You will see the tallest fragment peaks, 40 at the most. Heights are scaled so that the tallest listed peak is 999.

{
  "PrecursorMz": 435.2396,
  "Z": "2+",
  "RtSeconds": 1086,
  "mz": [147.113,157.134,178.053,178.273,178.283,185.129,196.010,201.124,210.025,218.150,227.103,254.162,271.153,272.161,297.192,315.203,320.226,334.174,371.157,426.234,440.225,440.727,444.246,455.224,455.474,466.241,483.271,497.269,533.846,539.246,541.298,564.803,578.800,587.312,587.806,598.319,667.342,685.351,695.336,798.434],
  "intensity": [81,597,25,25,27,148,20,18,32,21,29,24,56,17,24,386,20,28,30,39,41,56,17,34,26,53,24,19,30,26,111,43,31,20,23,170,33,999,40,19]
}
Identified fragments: 147.11 = y1 | 157.13 = a2 | 185.13 = b2 | 201.12 = y2-NH3 | 218.15 = y2 | 227.10 = PE internal | 271.15 = y5++ | 272.16 = b3 | 297.19 = y3-H2O | 315.20 = y3 | 334.17 = y7-H2O++ | 371.16 = SGPE internal | 426.23 = b5 | 444.25 = y4 | 541.30 = y5 | 598.32 = y6 | 667.34 = y7-H2O | 685.35 = y7 | 798.43 = y8
Ranked matches: {"ALSGPEPAK": "99%"}
PTMs: none; Chemical formula: C38H64N10O13; Calculated mass: 868.4654 Da; Protein: AF4/FMR2 family member 1 (AFF1, P51825); Location: 682-690; Residues whose order the peaks leave open: none

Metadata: Organisms in this study: Homo sapiens and Mus musculus. Sample details: genotype: JMJD5 catalytically dead mutant. The sample was digested using trypsin. Recorded with HCD fragmentation (instrument: Orbitrap Fusion Lumos).